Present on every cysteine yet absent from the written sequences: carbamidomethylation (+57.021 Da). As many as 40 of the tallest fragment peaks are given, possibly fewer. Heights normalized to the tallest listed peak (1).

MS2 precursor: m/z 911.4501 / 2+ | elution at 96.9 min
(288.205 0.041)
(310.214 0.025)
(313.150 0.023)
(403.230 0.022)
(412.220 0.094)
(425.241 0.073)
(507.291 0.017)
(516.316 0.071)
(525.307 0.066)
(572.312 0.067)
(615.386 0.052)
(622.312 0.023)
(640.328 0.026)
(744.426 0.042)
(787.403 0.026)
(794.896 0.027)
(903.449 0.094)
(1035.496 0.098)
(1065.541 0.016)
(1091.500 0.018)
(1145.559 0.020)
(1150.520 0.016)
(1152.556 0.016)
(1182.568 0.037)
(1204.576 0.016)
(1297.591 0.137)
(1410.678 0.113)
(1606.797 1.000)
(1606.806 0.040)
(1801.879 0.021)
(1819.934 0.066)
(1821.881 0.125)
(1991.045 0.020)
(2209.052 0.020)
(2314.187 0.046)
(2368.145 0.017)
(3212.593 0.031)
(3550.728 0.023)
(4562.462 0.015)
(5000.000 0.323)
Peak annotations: 288.205: y2 +IR, 403.230: y3 +D, 516.316: y4 +L, 615.386: y5 +V, 744.426: y6 +E, 1035.496: y8 +MC, 1182.568: y9 +F, 1297.591: y10 +D, 1410.678: y11 +I, 1606.797: y13 +PV, 313.150: b3 +SQP, 412.220: b4 +V, 525.307: b5 +I, 640.328: b6 +D, 787.403: b7 +F, 794.896: y13-H2O++, 507.291: b5-H2O, 1821.881: precursor, 310.214: PVI internal, 425.241: PVID internal, 572.312: PVIDF internal
Rank 1: SQPVIDFMCEVLDIR (high)
Modified residues: only the fixed ones
Theoretical neutral mass: 1820.8801 Da
Precursor mass error: +3.0 ppm
Intensity explained: 72%
Order taken from the database: S1-Q2, M8-C9, I14-R15

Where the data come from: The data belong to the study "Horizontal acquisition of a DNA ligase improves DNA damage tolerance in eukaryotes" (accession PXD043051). Material from Adineta vaga was analysed. Soluble protein extraction by Dounce lysis, dialysis, FASP tryptic digestion, nanoUHPLC (C18 25 cm) on timsTOF Pro (Bruker) nanoLC-MS/MS. Sample conditions: material: whole animal soluble protein extract. The proteins underwent trypsin digestion. MS used: timsTOF Pro.